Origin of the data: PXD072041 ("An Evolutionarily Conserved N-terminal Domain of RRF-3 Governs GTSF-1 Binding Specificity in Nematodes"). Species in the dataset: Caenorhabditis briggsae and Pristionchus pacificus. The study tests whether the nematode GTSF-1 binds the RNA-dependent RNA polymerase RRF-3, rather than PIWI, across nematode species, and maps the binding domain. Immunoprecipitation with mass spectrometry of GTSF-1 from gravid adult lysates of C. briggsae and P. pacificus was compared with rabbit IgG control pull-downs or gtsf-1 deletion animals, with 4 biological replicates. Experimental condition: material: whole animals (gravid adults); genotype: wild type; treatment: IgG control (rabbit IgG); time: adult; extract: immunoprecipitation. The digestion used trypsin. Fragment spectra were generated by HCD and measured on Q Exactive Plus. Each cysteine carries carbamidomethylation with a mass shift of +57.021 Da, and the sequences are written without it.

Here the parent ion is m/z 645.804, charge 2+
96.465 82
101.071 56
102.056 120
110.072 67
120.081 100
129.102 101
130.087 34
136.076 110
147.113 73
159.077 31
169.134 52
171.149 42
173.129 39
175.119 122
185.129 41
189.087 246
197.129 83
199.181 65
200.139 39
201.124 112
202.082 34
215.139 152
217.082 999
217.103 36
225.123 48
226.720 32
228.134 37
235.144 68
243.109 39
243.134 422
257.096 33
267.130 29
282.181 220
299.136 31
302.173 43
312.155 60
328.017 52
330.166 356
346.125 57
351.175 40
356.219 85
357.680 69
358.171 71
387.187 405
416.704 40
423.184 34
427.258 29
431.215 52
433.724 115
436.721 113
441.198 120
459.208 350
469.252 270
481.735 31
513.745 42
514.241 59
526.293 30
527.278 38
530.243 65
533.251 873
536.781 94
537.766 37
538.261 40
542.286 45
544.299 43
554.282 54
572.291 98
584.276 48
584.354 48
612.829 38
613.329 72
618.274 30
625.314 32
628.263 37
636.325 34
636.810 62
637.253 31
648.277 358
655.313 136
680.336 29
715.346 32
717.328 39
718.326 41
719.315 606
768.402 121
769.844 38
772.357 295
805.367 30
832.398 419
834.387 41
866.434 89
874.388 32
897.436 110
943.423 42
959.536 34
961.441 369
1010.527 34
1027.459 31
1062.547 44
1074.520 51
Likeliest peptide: SEIELADPNM(+15.99)R
Probability correct: 0.99
Other possibilities: nothing close
PTMs: oxidation on M10
Monoisotopic mass: 1289.5922 Da
Species: Pristionchus pacificus
Measured neutral mass: 1289.593 Da
Stretches of unproven order: S1-E2, P8-M10
Fragment matches: imm(E) 102.056; y1 175.119; LA internal 185.129; a2 189.087; EI-CO internal 215.139; b2 217.082; EI-H2O internal 225.123; EI internal 243.134; a3 302.173; b3-H2O 312.155; b3 330.166; IEL internal 356.219; y7 2+ 416.704; IELA internal 427.258; a4 431.215; b4-H2O 441.198; b4 459.208; y4-CH4SO 469.252; y4 533.251; y9 2+ 537.766; a5 544.299; b5-H2O 554.282; b5 572.291; y5-CH4SO 584.276; b6-H2O 625.314; y5 648.277; y6-CH4SO 655.313; y6 719.315; y7-CH4SO 768.402; y7 832.398; y8-H2O 943.423; y8 961.441; y9-CH4SO 1010.527; y9 1074.520